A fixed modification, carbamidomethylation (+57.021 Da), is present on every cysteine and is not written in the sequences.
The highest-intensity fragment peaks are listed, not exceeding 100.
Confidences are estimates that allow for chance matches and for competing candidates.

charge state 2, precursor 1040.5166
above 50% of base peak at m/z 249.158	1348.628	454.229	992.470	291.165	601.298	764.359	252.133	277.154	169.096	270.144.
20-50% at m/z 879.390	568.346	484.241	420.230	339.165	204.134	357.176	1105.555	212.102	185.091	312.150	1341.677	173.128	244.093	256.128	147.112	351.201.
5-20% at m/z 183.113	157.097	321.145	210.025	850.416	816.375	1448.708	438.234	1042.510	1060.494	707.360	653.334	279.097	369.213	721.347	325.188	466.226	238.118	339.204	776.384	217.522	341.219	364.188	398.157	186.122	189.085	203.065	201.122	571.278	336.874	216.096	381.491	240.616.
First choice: YLSPATVDQLLDYFYSGK
Match probability: 99%
Could also be: none in contention
Mods: none | Elemental formula: C98H142N20O30 | Calculated mass: 2079.0201 Da | Precursor error: -0.7 ppm | Share of listed intensity explained: 70% | Cleavages seen: 12 of 17 | Protein match: Calicin (Ccin, Q8CDE2) | Location: 76-93 | Protein's organism: Mus musculus | Cleavage: one end was not made by the enzyme
Identified fragments:
mz,ion
147.112,y1
157.097,internal SP-CO
169.096,internal PA
173.128,internal LS-CO
183.113,internal LS-H2O
185.091,internal SP
186.122,y2-H2O
201.122,internal LS
204.134,y2
216.096,internal DQ-CO
238.118,internal SPA-H2O
244.093,internal DQ
249.158,a2
252.133,internal PAT-H2O
256.128,internal SPA
270.144,internal PAT
277.154,b2
279.097,internal DY
291.165,y3
357.176,internal DQL
364.188,b3
369.213,internal LSPA
454.229,y4
484.241,internal PATVD
601.298,y5
764.359,y6
850.416,y15-NH3++
879.390,y7
992.470,y8
1105.555,y9
1348.628,y11

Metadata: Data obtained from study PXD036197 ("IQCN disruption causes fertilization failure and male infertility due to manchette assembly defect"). Source organism: Mus musculus. Cleavage enzyme: trypsin. For these measurements the instrument was Q Exactive HF. Note that fragments of known charge are reported as if singly charged.